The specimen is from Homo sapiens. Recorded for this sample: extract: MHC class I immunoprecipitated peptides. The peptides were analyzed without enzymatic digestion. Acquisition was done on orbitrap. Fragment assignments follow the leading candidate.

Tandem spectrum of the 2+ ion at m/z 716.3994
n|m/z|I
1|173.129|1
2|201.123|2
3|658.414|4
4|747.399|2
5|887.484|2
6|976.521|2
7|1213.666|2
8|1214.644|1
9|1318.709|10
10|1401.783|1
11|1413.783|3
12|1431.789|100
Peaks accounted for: y7 at 747.399; b2 +SL at 201.123; b12 at 1213.666; y12-NH3 at 1214.644; a2 at 173.129; prec at 1431.789
Peptide matches:
  SLGSALRPSTSRSL - about even, 60%